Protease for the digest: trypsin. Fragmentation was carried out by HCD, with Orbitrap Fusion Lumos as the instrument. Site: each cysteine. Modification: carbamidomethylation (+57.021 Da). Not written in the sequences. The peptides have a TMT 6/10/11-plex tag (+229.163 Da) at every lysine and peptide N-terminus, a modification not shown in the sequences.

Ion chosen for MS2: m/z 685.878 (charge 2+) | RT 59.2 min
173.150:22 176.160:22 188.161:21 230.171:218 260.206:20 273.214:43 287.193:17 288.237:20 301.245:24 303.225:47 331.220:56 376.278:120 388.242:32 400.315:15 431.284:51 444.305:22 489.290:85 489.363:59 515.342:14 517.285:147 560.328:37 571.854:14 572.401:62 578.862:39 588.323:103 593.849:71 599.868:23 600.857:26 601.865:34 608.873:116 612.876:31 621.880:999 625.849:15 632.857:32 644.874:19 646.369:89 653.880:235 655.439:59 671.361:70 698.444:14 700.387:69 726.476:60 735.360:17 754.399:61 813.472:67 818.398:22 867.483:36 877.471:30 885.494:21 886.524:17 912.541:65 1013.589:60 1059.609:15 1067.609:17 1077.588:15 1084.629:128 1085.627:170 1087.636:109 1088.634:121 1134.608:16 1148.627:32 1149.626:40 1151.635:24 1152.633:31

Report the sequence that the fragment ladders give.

For the precursor at m/z 685.878 in charge state 2+, the neutral mass is 1369.741 Da.

Take a proton (1.007) as the start and read the b series from the N-terminus:
b1 331.220: +330.213 = T with the terminal +229.16
b2 388.242: +57.022 = G
b3 517.285: +129.043 = E
b4 588.323: +71.038 = A
b5 735.360: +147.037 = M(+15.99)
Going from the last b ion to the whole peptide (MH+ minus water): 617.38 = a stretch of undetermined residues

Together the steps give TGEAM[Oxidation][617.38 Da], with each open stretch written as its mass.

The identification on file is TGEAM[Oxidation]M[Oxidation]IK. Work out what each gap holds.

- M[Oxidation]IK[TMT6plex]: calculated 617.377, observed 617.38
Peptide mass: 1369.735 Da (calculated).

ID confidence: 0.99
Fragment ions:
230.171  intact tag
303.225  a1
331.220  b1
376.278  y1
388.242  b2
489.290  a3
489.363  y2
517.285  b3
560.328  a4
572.401  y3-CH4SO
588.323  b4
653.880  prec-CH4SO²⁺
671.361  b5-CH4SO
735.360  b5
818.398  b6-CH4SO